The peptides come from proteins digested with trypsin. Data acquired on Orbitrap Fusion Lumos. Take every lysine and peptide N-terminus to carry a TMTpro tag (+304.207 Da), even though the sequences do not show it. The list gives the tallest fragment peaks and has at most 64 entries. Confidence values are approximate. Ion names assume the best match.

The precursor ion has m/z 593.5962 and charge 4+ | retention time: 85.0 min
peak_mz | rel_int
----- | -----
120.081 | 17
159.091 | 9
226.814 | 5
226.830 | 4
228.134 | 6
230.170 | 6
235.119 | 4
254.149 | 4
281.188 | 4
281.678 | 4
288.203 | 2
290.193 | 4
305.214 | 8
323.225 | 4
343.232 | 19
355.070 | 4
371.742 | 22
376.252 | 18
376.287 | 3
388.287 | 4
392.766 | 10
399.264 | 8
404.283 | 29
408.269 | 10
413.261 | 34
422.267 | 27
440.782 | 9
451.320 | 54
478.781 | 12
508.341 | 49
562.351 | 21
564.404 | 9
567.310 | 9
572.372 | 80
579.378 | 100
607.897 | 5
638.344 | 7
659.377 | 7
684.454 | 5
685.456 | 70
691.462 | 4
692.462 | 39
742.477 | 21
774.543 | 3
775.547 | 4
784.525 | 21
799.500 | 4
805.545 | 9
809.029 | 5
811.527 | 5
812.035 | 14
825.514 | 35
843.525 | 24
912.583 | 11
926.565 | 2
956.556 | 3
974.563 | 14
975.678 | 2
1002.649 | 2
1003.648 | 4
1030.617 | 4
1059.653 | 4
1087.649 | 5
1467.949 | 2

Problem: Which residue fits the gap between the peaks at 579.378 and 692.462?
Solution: Gap: 113.084 | Match: leucine or isoleucine (L/I) | Residue mass: 113.084

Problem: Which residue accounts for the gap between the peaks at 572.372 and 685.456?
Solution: That is a gap of 113.084, so it matches leucine or isoleucine (L/I) (residue mass 113.084).

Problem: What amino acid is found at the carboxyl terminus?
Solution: Lysine (K)

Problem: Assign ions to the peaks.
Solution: 579.378 -> y3; 572.372 -> b3; 685.456 -> b4; 451.320 -> y1; 508.341 -> y2; 692.462 -> y4; 784.525 -> b5; 562.351 -> y3-NH3; 376.252 -> b1; 120.081 -> immonium F; 912.583 -> b6; 305.214 -> tag ion; 228.134 -> int VQ; 1059.653 -> b7; 290.193 -> y3(2+); 281.678 -> y3-NH3(2+); 926.565 -> y6

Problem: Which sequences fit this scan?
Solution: APVIVQFSNGGASFIAGK
Confidence: confident, 99%
Probably mixed in: VPALGTMLIQK/3 at m/z 593.71, with 742.477 -> b5; 805.545 -> y4; 843.525 -> b6; 974.563 -> b7; 1087.649 -> b8